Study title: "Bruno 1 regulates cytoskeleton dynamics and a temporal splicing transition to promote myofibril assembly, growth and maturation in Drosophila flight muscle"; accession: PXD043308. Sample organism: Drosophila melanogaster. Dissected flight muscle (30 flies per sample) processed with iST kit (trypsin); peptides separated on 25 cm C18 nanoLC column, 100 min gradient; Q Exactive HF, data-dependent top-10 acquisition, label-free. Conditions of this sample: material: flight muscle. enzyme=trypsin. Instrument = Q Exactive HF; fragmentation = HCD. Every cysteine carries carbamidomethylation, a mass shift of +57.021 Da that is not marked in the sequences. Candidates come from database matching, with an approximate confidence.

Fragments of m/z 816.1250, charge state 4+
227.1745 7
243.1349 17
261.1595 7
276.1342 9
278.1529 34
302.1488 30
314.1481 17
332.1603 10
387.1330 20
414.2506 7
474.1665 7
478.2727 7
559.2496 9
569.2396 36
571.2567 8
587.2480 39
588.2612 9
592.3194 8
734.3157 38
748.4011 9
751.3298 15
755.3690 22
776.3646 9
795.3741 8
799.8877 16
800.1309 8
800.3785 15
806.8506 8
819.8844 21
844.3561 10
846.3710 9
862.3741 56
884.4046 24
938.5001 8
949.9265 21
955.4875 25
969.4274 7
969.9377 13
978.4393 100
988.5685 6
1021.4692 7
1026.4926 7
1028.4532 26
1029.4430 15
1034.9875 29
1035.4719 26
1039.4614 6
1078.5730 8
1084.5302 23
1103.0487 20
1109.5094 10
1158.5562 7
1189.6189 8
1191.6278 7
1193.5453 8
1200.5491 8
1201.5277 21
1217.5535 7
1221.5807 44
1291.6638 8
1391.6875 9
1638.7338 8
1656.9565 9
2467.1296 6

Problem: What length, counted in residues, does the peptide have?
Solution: Peptide length = 28 residues.

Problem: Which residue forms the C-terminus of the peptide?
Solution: K, that is, lysine.

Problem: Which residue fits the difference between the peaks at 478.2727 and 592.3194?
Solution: The residue matching the gap of 114.0467 is asparagine (N), residue mass 114.0429.

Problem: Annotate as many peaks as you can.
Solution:
  261.1595 int(LF)
  276.1342 int(FQ)
  278.1529 y2
  314.1481 int(PSF-H2O)
  332.1603 int(PSF)
  387.1330 b3
  474.1665 b4
  478.2727 y4
  559.2496 a5
  569.2396 b5-H2O
  587.2480 b5
  592.3194 y5
  734.3157 b6
  755.3690 y6
  776.3646 y13^2+
  819.8844 y14^2+
  844.3561 b7-H2O
  862.3741 b7
  884.4046 y15^2+
  949.9265 y16^2+
  955.4875 y8
  969.4274 y17-H2O^2+
  969.9377 y17-NH3^2+
  978.4393 y17^2+
  1028.4532 b9-H2O
  1029.4430 b9-NH3
  1034.9875 y18^2+
  1084.5302 y9
  1193.5453 b10
  1200.5491 y21^2+
  1221.5807 y10
  1391.6875 y12
  1638.7338 y14

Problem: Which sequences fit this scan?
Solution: CPESLFQPSFLGMESCGIHETVYNSIMK (99%)

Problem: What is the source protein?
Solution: Actin-87E (Act87E, P10981), residues 258 to 285 (not unique: other genes encoding it, 3).

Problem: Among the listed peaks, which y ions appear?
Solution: y2, y4, y5, y6, y8, y9, y10, y12, y13, y14, y15, y16, y17, y18 and y21.

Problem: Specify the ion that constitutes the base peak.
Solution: Assignment for m/z 978.4393: y17^2+, i.e. the last 17 residues (GMESCGIHETVYNSIMK), charge 2+.

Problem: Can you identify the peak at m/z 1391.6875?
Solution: The signal at m/z 1391.6875 is annotated y12: the last 12 residues (GIHETVYNSIMK), charge 1+.